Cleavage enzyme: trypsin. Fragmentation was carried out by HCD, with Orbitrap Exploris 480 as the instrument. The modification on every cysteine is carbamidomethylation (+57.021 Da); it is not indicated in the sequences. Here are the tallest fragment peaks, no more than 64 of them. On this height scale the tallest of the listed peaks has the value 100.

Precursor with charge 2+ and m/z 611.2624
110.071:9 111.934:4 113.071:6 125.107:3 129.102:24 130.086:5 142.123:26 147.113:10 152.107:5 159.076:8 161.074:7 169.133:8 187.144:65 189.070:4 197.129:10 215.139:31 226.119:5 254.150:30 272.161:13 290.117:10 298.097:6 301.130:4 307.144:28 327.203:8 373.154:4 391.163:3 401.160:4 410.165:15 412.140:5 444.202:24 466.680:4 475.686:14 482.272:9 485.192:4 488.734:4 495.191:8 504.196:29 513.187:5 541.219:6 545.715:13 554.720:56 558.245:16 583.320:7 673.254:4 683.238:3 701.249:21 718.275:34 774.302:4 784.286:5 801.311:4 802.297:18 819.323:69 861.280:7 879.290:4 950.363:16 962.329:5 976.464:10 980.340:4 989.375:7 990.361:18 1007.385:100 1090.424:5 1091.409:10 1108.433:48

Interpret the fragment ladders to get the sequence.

Precursor record: m/z 611.2624 | charge 2+ | neutral mass 1220.510 Da.

y ladder as read from the C-terminus, with water plus a proton (19.018) as the base:
y1 147.113: +128.095 = K
y2 307.144: +160.031 = C(+57.02)
y3 444.202: +137.058 = H
y4 558.245: +114.043 = N
y5 718.275: +160.030 = C(+57.02)
y6 819.323: +101.048 = T
y7 950.363: +131.040 = M
y8 1007.385: +57.022 = G
y9 1108.433: +101.048 = T
The whole peptide (MH+) lies 113.08 above the last y ion, matching L/I

Stepping through the b ions from the N-terminus, beginning from a proton (1.007):
b2 215.139: +214.132 = a gap that fits L/I + T (order open)
b3 272.161: +57.022 = G

Peptide matched to the spectrum: ITGMTCNHCK, computed mass 1220.510 Da. Telling L from I takes more than these masses.

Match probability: 99%
Fragment ions: 147.113 y1+; 307.144 y2+; 444.202 y3+; 558.245 y4+; 718.275 y5+; 819.323 y6+; 410.165 y6++; 950.363 y7+; 475.686 y7++; 1007.385 y8+; 504.196 y8++; 1108.433 y9+; 554.720 y9++; 215.139 b2+; 272.161 b3+; 129.102 y1-H2O+; 130.086 y1-NH3+; 290.117 y2-NH3+; 541.219 y4-NH3+; 701.249 y5-NH3+; 801.311 y6-H2O+; 802.297 y6-NH3+; 401.160 y6-H2O++; 466.680 y7-H2O++; 989.375 y8-H2O+; 990.361 y8-NH3+; 495.191 y8-H2O++; 1090.424 y9-H2O+; 1091.409 y9-NH3+; 545.715 y9-H2O++; 197.129 b2-H2O+; 254.150 b3-H2O+; 187.144 a2+; 159.076 int(TG); 161.074 int(GM-CO); 189.070 int(GM); 298.097 int(HC); 391.163 int(TGMT); 412.140 int(CNH); 513.187 int(TCNH); 110.071 H immonium